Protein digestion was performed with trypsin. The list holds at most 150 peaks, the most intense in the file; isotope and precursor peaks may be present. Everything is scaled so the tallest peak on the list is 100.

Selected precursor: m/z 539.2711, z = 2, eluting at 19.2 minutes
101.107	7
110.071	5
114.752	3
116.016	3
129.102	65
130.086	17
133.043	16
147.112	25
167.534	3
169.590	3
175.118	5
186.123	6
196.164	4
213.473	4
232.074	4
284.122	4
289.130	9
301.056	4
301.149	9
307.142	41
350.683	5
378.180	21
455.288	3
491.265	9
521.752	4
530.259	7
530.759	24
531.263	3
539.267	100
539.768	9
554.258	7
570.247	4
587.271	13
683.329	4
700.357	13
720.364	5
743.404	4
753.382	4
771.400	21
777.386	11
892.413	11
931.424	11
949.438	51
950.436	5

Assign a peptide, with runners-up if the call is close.
KGDGTQLAC[Carbamidomethyl]K
Certainty: firm

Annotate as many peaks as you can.
101.107  a1
129.102  y1-H2O
130.086  y1-NH3
133.043  imm. C(cam)
147.112  y1
186.123  b2
232.074  int(AC[Carbamidomethyl])
284.122  b3-NH3
289.130  y2-H2O
301.149  b3
307.142  y2
350.683  b7²⁺
378.180  y3
491.265  y4
530.259  parent-H2O²⁺
530.759  parent-NH3²⁺
531.263  parent-NH3²⁺ 13C
539.267  parent²⁺
539.768  parent²⁺ 13C
570.247  b6-NH3
587.271  b6
683.329  b7-NH3
700.357  b7
720.364  y6
743.404  a8
753.382  b8-H2O
771.400  b8
777.386  y7
892.413  y8
931.424  b9
949.438  y9
950.436  y9 13C

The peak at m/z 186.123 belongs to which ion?
The m/z 186.123 peak is b2, meaning the first 2 residues (KG), charge 1+.

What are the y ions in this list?
y1, y2, y3, y4, y6, y7, y8 and y9.

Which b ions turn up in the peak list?
b2, b3, b6, b7, b8 and b9.

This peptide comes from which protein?
Titin (Ttn, A2ASS6), residues 5201 to 5210.